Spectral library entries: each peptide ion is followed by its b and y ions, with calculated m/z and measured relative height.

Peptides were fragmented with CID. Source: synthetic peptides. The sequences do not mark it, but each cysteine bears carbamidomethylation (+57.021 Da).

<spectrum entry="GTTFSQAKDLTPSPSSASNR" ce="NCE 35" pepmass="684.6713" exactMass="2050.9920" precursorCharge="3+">
<masses>224.1192 260.1241 289.1619 311.1512 359.6776 376.1939 403.1936 407.1925 411.2112 447.2310 451.7200 468.7247 494.2245 502.2438 525.2667 534.2631 558.7858 575.7906 616.2993 621.2951 622.2831 624.3170 667.8329 693.3203 715.8654 716.3594 718.3478 759.8754 779.8947 803.3914 805.3799 821.4152 823.4106 838.9099 882.4260 896.9448 902.4326 936.4421 939.4474 947.4687 1003.4803 1049.5262 1150.5739 1231.5913 1247.6266 1334.6587</masses>
<heights>1 1 1 1 18 2 1 1 1 2 100 1 1 14 3 3 2 28 1 5 2 2 9 1 1 2 28 2 2 1 7 1 3 1 1 4 63 1 1 1 3 7 47 1 1 2</heights>
<ion>"y4(2+)" "b3" "y2" "y6(2+)" "y7(2+)" "y3" "y8(2+)" "b4" "b8(2+)" "y4" "y9(2+)" "b9(2+)" "b5" "y10(2+)" "b10(2+)" "y5" "y11(2+)" "b11(2+)" "y12(2+)" "y6" "b6" "b12(2+)" "b13(2+)" "b7" "y14(2+)" "b14(2+)" "y7" "b15(2+)" "y15(2+)" "b16(2+)" "y8" "b8" "y16(2+)" "b17(2+)" "b18(2+)" "y17(2+)" "y9" "b9" "b19(2+)" "y18(2+)" "y10" "b10" "b11" "y12" "b12" "b13"</ion>
</spectrum>

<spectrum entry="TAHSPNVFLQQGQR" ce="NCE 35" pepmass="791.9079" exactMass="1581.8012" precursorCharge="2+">
<masses>303.1775 310.1510 354.1772 360.1990 397.1830 484.2534 488.2576 488.2722 494.2358 545.2936 548.2827 593.8200 608.2787 612.3120 616.3162 637.3360 640.8228 704.8521 705.8655 707.3471 729.4002 741.3840 854.4155 876.4686 967.4996 975.5370 1089.5800 1095.5582 1186.6327 1223.6167 1273.6648 1280.6382 1408.6968 1410.7236</masses>
<heights>1 9 1 4 18 1 6 6 1 1 1 4 3 1 9 7 1 1 100 22 11 4 5 18 6 3 2 5 77 3 30 1 2 1</heights>
<ion>"y2" "b3" "b7(2+)" "y3" "b4" "b9(2+)" "y4" "y8(2+)" "b5" "y9(2+)" "b10(2+)" "y10(2+)" "b6" "b11(2+)" "y5" "y11(2+)" "b12(2+)" "b13(2+)" "y12(2+)" "b7" "y6" "y13(2+)" "b8" "y7" "b9" "y8" "y9" "b10" "y10" "b11" "y11" "b12" "b13" "y12"</ion>
</spectrum>

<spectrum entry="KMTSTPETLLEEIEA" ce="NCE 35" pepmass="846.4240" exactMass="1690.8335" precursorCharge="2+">
<masses>260.1427 332.1816 361.1904 388.1864 448.2224 461.2242 495.2522 549.2701 551.7943 590.2668 616.3156 646.3229 680.8369 703.3509 737.3789 775.3655 801.9002 816.4349 876.4131 917.4826 989.4972 1046.5251 1102.5813 1143.5780 1231.6239 1244.6256 1331.6577 1360.6665 1432.7053 1473.7505 1563.7458 1602.7931</masses>
<heights>2 9 4 1 7 6 3 69 3 15 11 3 79 26 70 42 100 14 16 6 65 2 66 81 44 7 4 48 4 62 1 1</heights>
<ion>"b2" "y3" "b3" "b7(2+)" "b4" "y4" "b9(2+)" "b5" "b10(2+)" "y5" "b11(2+)" "b6" "b12(2+)" "y6" "b13(2+)" "b7" "b14(2+)" "y7" "b8" "y8" "b9" "y9" "b10" "y10" "b11" "y11" "y12" "b12" "y13" "b13" "y14" "b14"</ion>
</spectrum>

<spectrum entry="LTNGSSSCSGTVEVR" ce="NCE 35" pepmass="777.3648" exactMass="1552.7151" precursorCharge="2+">
<masses>274.1874 329.1819 386.2034 403.2299 454.2187 473.2354 502.2984 541.2507 560.2675 584.7668 603.3461 613.2775 647.2995 660.3675 670.2990 720.8228 747.3995 807.3301 894.3622 907.4302 951.3836 994.4622 1052.4313 1081.4943 1151.4998 1168.5262 1225.5477 1280.5424 1339.5907</masses>
<heights>28 3 11 85 2 8 49 5 3 6 26 14 6 60 88 52 79 28 7 95 3 99 17 100 35 34 44 45 13</heights>
<ion>"y2" "b3" "b4" "y3" "y8(2+)" "b5" "y4" "y10(2+)" "b6" "y11(2+)" "y5" "y12(2+)" "b7" "y6" "y13(2+)" "y14(2+)" "y7" "b8" "b9" "y8" "b10" "y9" "b11" "y10" "b12" "y11" "y12" "b13" "y13"</ion>
</spectrum>

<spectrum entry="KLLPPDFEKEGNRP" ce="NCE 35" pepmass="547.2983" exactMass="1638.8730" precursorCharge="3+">
<masses>222.1217 242.1863 272.1717 275.1916 350.6905 355.2704 386.2146 406.2393 415.2118 443.2361 452.3231 470.7606 488.7460 534.8080 549.3759 572.2787 594.7858 599.3293 643.3122 664.4028 684.8615 699.8542 700.3737 756.3963 762.9121 811.4713 829.4163 940.5139 976.4847 1068.6088 1091.5116 1188.5643 1285.6172 1368.7158</masses>
<heights>1 5 2 1 5 9 2 4 4 10 3 6 41 4 1 11 11 6 91 10 4 100 100 96 37 2 1 3 2 1 1 1 1 1</heights>
<ion>"y4(2+)" "b2" "y2" "b5(2+)" "y6(2+)" "b3" "y3" "b7(2+)" "y7(2+)" "y4" "b4" "b8(2+)" "y8(2+)" "b9(2+)" "b5" "y5" "y10(2+)" "b10(2+)" "y11(2+)" "b6" "b12(2+)" "y12(2+)" "y6" "y13(2+)" "b13(2+)" "b7" "y7" "b8" "y8" "b9" "y9" "y10" "y11" "b12"</ion>
</spectrum>

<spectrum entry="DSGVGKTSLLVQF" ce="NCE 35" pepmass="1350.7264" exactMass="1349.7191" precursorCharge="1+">
<masses>393.2133 416.1776 506.2973 544.2725 619.3813 645.3203 706.4134 732.3522 807.4611 845.4363 935.5560 958.5204 992.5775 1057.5887 1091.6459 1148.6674 1185.6473 1235.6995</masses>
<heights>1 1 1 9 1 15 1 5 2 21 4 35 18 100 3 11 65 72</heights>
<ion>"y3" "b5" "y4" "b6" "y5" "b7" "y6" "b8" "y7" "b9" "y8" "b10" "y9" "b11" "y10" "y11" "b12" "y12"</ion>
</spectrum>

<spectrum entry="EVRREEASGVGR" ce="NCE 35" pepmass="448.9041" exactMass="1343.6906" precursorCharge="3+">
<masses>166.1080 175.1190 194.6188 229.1183 232.1404 238.1348 271.1639 273.6534 331.2088 335.6852 338.1747 388.2303 400.2065 435.7250 475.2623 479.2411 480.7465 507.7518 541.3205 546.2994 557.2860 558.7971 585.7968 608.3312 670.3631 675.3420 799.4057 804.3846</masses>
<heights>2 39 1 2 25 8 22 7 18 53 8 73 85 100 96 13 32 39 29 90 53 1 93 3 1 21 1 5</heights>
<ion>"y3(2+)" "y1" "y4(2+)" "b2" "y2" "y5(2+)" "b4(2+)" "y6(2+)" "y3" "b5(2+)" "y7(2+)" "y4" "b6(2+)" "b7(2+)" "y5" "b8(2+)" "y9(2+)" "b9(2+)" "b4" "y6" "b10(2+)" "y10(2+)" "b11(2+)" "y11(2+)" "b5" "y7" "b6" "y8"</ion>
</spectrum>

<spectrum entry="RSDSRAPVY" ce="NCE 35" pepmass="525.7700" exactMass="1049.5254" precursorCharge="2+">
<masses>182.0812 223.6033 244.1404 281.1496 301.6539 303.1739 337.1725 346.6899 359.1674 378.2024 385.6988 404.2034 435.2330 446.1994 447.7194 449.2395 602.3005 605.3406 673.3376 692.3726 770.3904 807.3995 869.4588 894.4316</masses>
<heights>4 1 5 3 15 1 7 1 73 8 4 1 13 3 1 5 4 2 2 100 1 6 1 9</heights>
<ion>"y1" "b4(2+)" "b2" "y2" "b5(2+)" "y5(2+)" "b6(2+)" "y6(2+)" "b3" "y3" "b7(2+)" "y7(2+)" "b8(2+)" "b4" "y8(2+)" "y4" "b5" "y5" "b6" "y6" "b7" "y7" "b8" "y8"</ion>
</spectrum>

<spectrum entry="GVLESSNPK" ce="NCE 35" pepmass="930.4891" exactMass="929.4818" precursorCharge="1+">
<masses>270.1812 358.2085 399.2238 445.2405 486.2558 532.2725 573.2878 661.3151 687.3308 774.3992 784.3835 873.4677</masses>
<heights>4 27 17 31 10 100 9 47 27 53 15 1</heights>
<ion>"b3" "y3" "b4" "y4" "b5" "y5" "b6" "y6" "b7" "y7" "b8" "y8"</ion>
</spectrum>

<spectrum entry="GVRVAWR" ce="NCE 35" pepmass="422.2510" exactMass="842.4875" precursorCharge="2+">
<masses>157.0972 175.1190 242.1555 266.1555 313.1983 344.2061 361.1983 393.7403 412.2667 432.2354 483.3038 531.3038 669.3831 687.4049 786.4733</masses>
<heights>15 50 1 1 31 29 19 9 13 43 49 91 100 22 1</heights>
<ion>"b2" "y1" "b5(2+)" "y4(2+)" "b3" "y5(2+)" "y2" "y6(2+)" "b4" "y3" "b5" "y4" "b6" "y5" "y6"</ion>
</spectrum>

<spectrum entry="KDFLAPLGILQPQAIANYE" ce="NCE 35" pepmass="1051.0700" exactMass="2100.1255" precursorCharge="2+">
<masses>311.1237 391.1976 425.1667 478.2842 496.2038 504.2816 575.3188 609.2878 647.3819 672.3715 680.3250 711.4112 746.9297 785.4556 803.4718 808.3835 838.9904 842.4771 905.4363 955.5612 977.5435 1033.4949 1068.6451 1146.5790 1196.7037 1259.6631 1293.7566 1316.6844 1421.8151 1429.7686 1492.8522 1526.8213 1597.8584 1605.9363 1676.9734 1710.9425 1791.0164 1858.0109 1973.0378</masses>
<heights>2 1 2 1 5 4 27 5 1 1 3 1 2 8 3 2 2 4 98 28 37 17 35 13 100 2 1 7 6 1 9 34 6 19 7 1 1 1 1</heights>
<ion>"y2" "b3" "y3" "b9(2+)" "y4" "b4" "b5" "y5" "b12(2+)" "b6" "y6" "b13(2+)" "b14(2+)" "b7" "b15(2+)" "y7" "b16(2+)" "b8" "y8" "b9" "b18(2+)" "y9" "b10" "y10" "b11" "y11" "b12" "y12" "b13" "y13" "b14" "y14" "y15" "b15" "b16" "y16" "b17" "y17" "y18"</ion>
</spectrum>

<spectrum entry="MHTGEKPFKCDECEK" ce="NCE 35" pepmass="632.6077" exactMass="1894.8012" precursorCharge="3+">
<masses>214.0916 269.1067 276.1554 278.6129 370.1544 391.1867 420.6468 427.1758 436.1860 484.6942 528.7684 556.2184 558.2285 565.2286 608.7837 666.2972 670.8023 680.2556 684.3134 730.8185 735.3236 763.8344 781.3661 810.8338 814.3582 840.2863 875.3551 882.8876 928.4346 968.3812 1056.5295 1115.4496 1212.5023 1340.5973 1526.6614</masses>
<heights>1 34 1 1 4 1 1 1 4 2 2 3 1 10 2 5 10 2 1 1 2 39 1 1 100 8 6 11 1 2 1 1 4 1 1</heights>
<ion>"b4(2+)" "b2" "y2" "b5(2+)" "b3" "b7(2+)" "y6(2+)" "b4" "y3" "y7(2+)" "b9(2+)" "b5" "y8(2+)" "y4" "b10(2+)" "b11(2+)" "y10(2+)" "y5" "b6" "b12(2+)" "y11(2+)" "y12(2+)" "b7" "b13(2+)" "y13(2+)" "y6" "b14(2+)" "y14(2+)" "b8" "y7" "b9" "y8" "y9" "y10" "y12"</ion>
</spectrum>

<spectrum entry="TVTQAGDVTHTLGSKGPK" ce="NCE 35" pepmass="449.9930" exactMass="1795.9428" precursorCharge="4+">
<masses>143.7655 147.1128 151.0972 201.1234 215.1446 229.4780 244.1656 263.1606 287.1714 301.1870 302.1711 342.5294 343.7134 375.5523 394.2372 429.2820 430.2296 456.5808 462.7667 499.2670 499.5950 501.2667 505.7487 513.2905 516.3140 518.6021 550.9531 556.2725 558.2882 562.8248 565.9724 573.3355 620.3383 641.3253 648.8489 673.3151 684.3675 684.8413 686.4196 748.3968 772.3835 777.3995 787.4672 825.9259 848.4548 873.4312 924.5261 1010.4902 1124.6422</masses>
<heights>1 8 1 58 4 3 9 1 3 11 10 18 9 20 14 24 86 11 14 15 17 13 14 44 18 15 23 30 8 44 44 32 17 7 20 22 100 100 6 3 5 1 5 1 1 1 1 1 1</heights>
<ion>"y4(3+)" "y1" "y3(2+)" "b2" "y4(2+)" "y7(3+)" "y2" "y8(3+)" "y6(2+)" "y3" "b3" "y10(3+)" "y7(2+)" "y11(3+)" "y8(2+)" "y4" "b4" "y14(3+)" "y9(2+)" "y15(3+)" "b15(3+)" "b5" "b10(2+)" "y10(2+)" "y5" "b16(3+)" "b17(3+)" "b11(2+)" "b6" "y11(2+)" "y17(3+)" "y6" "y12(2+)" "b13(2+)" "y13(2+)" "b7" "y14(2+)" "b14(2+)" "y7" "y15(2+)" "b8" "b16(2+)" "y8" "b17(2+)" "y17(2+)" "b9" "y9" "b10" "y11"</ion>
</spectrum>

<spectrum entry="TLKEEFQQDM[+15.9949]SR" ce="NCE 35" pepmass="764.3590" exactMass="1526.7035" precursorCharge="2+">
<masses>262.1510 343.2340 390.6689 409.1864 464.2031 472.2766 524.2133 560.2695 601.3192 633.7872 652.2719 657.2932 677.3032 713.8352 748.3876 780.3305 876.4462 927.3989 1004.5048 1056.4415 1119.5317 1185.4841 1266.5671 1313.5791 1353.5991</masses>
<heights>2 4 1 16 1 17 14 1 14 2 18 100 1 9 12 18 8 33 7 38 19 45 1 7 1</heights>
<ion>"y2" "b3" "y6(2+)" "y3" "y7(2+)" "b4" "y4" "b9(2+)" "b5" "b10(2+)" "y5" "y10(2+)" "b11(2+)" "y11(2+)" "b6" "y6" "b7" "y7" "b8" "y8" "b9" "y9" "b10" "y10" "b11"</ion>
</spectrum>